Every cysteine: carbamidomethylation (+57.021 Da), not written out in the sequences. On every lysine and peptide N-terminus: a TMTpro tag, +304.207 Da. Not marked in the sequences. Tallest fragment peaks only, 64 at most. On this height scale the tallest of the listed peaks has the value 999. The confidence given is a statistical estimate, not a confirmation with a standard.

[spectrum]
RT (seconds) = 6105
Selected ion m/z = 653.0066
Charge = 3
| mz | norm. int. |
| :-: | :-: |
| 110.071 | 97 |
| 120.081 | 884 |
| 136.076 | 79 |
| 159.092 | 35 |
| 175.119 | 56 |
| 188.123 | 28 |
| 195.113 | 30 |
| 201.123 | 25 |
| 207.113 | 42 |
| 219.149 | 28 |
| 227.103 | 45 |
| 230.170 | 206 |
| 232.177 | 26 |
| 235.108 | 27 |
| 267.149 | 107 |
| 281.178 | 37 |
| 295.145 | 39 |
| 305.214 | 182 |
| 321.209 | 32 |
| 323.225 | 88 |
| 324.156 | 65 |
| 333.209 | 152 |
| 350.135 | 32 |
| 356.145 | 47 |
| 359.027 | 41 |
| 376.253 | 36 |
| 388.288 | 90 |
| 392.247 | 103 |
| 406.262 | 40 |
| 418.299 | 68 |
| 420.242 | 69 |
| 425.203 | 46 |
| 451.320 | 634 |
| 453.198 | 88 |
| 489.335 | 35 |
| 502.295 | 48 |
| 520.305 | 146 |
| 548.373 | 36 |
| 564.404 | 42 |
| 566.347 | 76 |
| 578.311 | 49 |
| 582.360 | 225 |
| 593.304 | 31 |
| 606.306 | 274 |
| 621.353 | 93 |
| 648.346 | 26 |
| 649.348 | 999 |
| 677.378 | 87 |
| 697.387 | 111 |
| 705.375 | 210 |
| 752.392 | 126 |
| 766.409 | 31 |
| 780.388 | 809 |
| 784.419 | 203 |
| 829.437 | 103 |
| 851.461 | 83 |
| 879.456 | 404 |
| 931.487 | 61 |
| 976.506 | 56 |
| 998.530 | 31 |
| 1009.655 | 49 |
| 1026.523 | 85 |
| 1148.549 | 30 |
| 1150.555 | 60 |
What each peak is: 451.320 = y(1), 582.360 = y(2), 697.387 = y(3), 784.419 = y(4), 931.487 = y(5), 392.247 = b(1), 520.305 = b(2), 649.348 = b(3), 780.388 = b(4), 879.456 = b(5), 1026.523 = b(6), 766.409 = y(4)-H2O, 502.295 = b(2)-H2O, 621.353 = a(3), 752.392 = a(4), 851.461 = a(5), 998.530 = a(6), 207.113 = int(FS-CO), 235.108 = int(FS), 267.149 = int(FF-CO), 295.145 = int(FF), 350.135 = int(FSD), 120.081 = imm F, 305.214 = whole tag
Peptide call: SQEMVFFSDMK (secure)
Formula: C75[13C]14H139N15[15N]4O25S2
Theoretical neutral mass: 1955.9982 Da
Error: -0.1 ppm
Cleavages seen: 10 of 10
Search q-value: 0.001
Protein match: Thrombospondin-1 (Thbs1, P35441)
Observed mass: 1955.998 Da
Cleavage: one end was not made by the enzyme

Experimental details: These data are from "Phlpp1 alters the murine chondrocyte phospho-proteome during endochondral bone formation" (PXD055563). Biological source: Mus musculus. Conditions of this sample: material: chondrocytes; extract: total protein (unenriched); fraction: 07. The peptides come from proteins digested with trypsin. Acquisition instrument: Orbitrap Fusion Lumos.